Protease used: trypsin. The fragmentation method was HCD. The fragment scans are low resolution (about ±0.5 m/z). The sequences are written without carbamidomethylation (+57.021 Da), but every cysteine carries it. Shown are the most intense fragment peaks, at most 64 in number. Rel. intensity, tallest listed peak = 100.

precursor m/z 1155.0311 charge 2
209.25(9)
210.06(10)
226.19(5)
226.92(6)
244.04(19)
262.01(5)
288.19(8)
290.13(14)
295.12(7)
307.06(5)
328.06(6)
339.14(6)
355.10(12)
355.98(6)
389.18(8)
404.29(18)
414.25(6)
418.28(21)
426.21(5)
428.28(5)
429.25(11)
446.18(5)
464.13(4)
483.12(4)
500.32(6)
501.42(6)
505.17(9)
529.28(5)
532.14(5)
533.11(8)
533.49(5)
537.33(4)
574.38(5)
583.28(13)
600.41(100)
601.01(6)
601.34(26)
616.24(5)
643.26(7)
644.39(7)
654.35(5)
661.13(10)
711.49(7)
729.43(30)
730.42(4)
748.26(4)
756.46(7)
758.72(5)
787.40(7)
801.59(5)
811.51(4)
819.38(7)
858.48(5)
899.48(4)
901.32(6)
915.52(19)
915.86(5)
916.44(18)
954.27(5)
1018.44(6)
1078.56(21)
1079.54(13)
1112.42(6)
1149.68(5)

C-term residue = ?
Residue: arginine (R).

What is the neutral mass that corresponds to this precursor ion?
2308.048 Da; that is (m/z − 1.00728) times 2.

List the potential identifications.
1. DKCEQSANLNAYWEPNTLR	0.99

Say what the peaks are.
600.41 = y5 | 729.43 = y6 | 1078.56 = y8 | 244.04 = b2 | 915.52 = y7 | 404.29 = b3 | 583.28 = y5-NH3 | 1079.54 = y8 isotope | 661.13 = b5 | 505.17 = a4 | 533.11 = b4 | 389.18 = y3 | 288.19 = y2 | 644.39 = b5-NH3 | 819.38 = b7 | 711.49 = y6-H2O | 643.26 = b5-H2O | 1018.44 = a9 | 226.19 = b2-H2O | 1149.68 = y9 | 748.26 = b6

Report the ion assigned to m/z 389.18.
The peak at m/z 389.18 is assigned to y3, which represents the last 3 residues (TLR), charge 1+.